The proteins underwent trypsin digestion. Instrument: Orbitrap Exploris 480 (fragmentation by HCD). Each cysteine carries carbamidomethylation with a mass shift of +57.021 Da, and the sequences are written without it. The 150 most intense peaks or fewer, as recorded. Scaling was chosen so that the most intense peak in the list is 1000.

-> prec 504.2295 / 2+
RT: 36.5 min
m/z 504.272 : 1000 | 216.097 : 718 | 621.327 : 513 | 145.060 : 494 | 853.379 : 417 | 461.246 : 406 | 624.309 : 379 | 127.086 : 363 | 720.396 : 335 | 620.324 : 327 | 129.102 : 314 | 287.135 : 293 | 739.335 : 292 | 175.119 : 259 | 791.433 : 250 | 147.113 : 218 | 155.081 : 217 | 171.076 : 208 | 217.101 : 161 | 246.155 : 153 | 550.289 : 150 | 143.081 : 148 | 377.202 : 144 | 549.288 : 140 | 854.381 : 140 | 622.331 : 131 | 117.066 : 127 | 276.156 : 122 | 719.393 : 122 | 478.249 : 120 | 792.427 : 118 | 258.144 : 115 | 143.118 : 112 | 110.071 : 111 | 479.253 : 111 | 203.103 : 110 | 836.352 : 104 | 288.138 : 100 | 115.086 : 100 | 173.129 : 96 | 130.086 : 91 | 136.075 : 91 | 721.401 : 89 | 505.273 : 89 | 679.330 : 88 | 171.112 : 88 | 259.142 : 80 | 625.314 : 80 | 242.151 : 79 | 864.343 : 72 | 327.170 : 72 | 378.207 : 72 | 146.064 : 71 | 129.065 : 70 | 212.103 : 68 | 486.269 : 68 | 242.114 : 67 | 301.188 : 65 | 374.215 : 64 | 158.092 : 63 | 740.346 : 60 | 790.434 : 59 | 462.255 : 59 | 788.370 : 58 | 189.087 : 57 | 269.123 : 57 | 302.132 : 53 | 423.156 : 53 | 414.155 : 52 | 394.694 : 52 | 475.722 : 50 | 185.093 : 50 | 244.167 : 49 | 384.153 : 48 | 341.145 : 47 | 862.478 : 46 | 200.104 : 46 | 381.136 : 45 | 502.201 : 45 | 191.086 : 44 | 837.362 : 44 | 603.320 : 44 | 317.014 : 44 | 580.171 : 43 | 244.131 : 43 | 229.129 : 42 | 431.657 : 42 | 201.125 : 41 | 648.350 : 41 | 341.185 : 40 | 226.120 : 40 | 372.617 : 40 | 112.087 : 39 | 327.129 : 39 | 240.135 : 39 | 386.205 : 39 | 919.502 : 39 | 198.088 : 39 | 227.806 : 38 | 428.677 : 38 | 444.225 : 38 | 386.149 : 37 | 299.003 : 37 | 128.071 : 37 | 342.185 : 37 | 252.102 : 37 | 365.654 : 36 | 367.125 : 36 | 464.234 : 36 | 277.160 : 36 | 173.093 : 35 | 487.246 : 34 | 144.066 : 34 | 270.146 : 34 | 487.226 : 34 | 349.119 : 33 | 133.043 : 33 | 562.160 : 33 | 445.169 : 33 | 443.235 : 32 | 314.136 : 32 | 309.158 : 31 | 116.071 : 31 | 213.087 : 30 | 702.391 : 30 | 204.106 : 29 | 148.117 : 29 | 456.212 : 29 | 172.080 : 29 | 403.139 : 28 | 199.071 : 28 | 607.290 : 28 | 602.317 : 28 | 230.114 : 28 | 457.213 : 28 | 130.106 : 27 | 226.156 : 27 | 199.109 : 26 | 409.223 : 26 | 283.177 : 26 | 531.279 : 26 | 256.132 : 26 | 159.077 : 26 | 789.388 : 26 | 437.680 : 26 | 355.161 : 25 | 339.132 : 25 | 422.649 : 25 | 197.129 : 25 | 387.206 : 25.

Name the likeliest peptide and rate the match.
GPNDYSQAR
Assignment confidence: 99%
Alternatives: none

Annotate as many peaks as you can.
112.09: R-NH3 immonium, 127.09: a(2), 136.08: Y immonium, 155.08: b(2), 158.09: y(1)-NH3, 175.12: y(1), 229.13: y(2)-NH3, 246.16: y(2), 269.12: b(3), 287.14: internal SQA, 288.14: internal SQA isotope, 327.13: internal PND, 367.13: b(4)-NH3, 374.22: y(3), 384.15: b(4), 443.24: y(4)-H2O, 461.25: y(4), 475.72: y(8)++, 624.31: y(5), 625.31: y(5) isotope, 739.34: y(6), 836.35: y(7)-NH3, 837.36: y(7)-NH3 isotope, 853.38: y(7), 854.38: y(7) isotope

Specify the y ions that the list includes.
y1, y2, y3, y4, y5, y6, y7 and y8.

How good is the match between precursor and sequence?
Compared with the calculated m/z (504.2307), the error amounts to -2.4 ppm.

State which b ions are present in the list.
b2, b3 and b4.